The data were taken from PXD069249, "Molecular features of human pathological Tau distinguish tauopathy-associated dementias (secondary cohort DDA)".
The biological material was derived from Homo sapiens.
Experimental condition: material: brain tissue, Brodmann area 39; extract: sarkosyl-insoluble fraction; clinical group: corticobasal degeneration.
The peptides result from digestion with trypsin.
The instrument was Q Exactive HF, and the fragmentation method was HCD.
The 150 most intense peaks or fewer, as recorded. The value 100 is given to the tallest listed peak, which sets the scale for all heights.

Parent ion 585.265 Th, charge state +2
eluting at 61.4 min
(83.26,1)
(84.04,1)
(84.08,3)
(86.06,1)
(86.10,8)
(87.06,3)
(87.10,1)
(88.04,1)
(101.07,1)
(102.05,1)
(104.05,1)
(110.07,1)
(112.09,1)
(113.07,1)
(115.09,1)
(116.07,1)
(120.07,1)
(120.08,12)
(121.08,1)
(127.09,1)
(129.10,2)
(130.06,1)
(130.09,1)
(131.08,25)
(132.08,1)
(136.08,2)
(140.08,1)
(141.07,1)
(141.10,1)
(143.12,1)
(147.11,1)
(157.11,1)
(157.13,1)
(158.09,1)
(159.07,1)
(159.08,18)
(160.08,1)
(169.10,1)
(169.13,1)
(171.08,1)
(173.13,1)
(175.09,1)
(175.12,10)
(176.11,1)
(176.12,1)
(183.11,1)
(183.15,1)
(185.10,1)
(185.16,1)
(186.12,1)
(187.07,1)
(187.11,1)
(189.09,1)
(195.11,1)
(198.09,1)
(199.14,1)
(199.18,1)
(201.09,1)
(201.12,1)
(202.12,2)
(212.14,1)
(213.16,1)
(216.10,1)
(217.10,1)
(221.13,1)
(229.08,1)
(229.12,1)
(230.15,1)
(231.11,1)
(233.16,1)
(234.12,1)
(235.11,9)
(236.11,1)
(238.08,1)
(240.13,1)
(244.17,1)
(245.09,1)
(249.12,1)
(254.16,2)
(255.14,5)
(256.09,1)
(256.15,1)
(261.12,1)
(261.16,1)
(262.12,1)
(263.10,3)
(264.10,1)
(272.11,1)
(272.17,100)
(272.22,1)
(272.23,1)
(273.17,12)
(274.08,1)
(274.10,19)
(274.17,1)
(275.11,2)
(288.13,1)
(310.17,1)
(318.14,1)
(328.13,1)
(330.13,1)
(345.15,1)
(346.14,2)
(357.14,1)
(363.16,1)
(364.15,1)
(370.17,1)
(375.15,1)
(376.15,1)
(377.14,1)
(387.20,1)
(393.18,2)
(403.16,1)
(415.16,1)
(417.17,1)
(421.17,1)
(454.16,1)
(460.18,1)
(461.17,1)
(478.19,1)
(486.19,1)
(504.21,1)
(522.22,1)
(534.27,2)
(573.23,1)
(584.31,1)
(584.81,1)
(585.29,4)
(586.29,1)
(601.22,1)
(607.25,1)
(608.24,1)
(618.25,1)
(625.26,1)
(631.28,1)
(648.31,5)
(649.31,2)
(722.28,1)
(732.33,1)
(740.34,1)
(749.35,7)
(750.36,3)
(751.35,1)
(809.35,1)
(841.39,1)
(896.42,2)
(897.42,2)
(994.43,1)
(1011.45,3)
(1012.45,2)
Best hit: SADFTNFDPR
Reliability: near certain
Theoretical neutral mass: 1168.5149 Da
Share of listed intensity explained: 80%
Bond coverage: 8 of 9
Protein match: Carbonic anhydrase 2 (CA2, P00918)
Fragment assignments:
87.06 → imm. N
88.04 → imm. D
112.09 → imm. R-NH3
120.08 → imm. F
121.08 → imm. F M+1
131.08 → a2
132.08 → a2 M+1
141.07 → b2-H2O
157.11 → y1-H2O
158.09 → y1-NH3
159.08 → b2
160.08 → b2 M+1
175.12 → y1
176.12 → y1 M+1
187.07 → internal-AD
198.09 → internal-TN-H2O
216.10 → internal-TN
221.13 → internal-FT-CO
231.11 → internal-FT-H2O
234.12 → internal-NF-CO
235.11 → internal-DF-CO
236.11 → internal-DF-CO M+1
249.12 → internal-FT
254.16 → y2-H2O
255.14 → y2-NH3
256.09 → b3-H2O
256.15 → y2-NH3 M+1
262.12 → internal-NF
263.10 → internal-DF
264.10 → internal-DF M+1
272.17 → y2
273.17 → y2 M+1
274.10 → b3
274.17 → y2 M+2
275.11 → b3 M+1
345.15 → internal-FTN-H2O
346.14 → internal-DFT-H2O
363.16 → internal-FTN
364.15 → internal-DFT
370.17 → y3-NH3
377.14 → internal-NFD
387.20 → y3
393.18 → a4
403.16 → b4-H2O
421.17 → b4
478.19 → internal-DFTN
504.21 → b5-H2O
522.22 → b5
534.27 → y4
618.25 → b6-H2O
631.28 → y5-NH3
648.31 → y5
649.31 → y5 M+1
732.33 → y6-NH3
749.35 → y6
750.36 → y6 M+1
751.35 → y6 M+2
896.42 → y7
897.42 → y7 M+1
994.43 → y8-NH3
1011.45 → y8
1012.45 → y8 M+1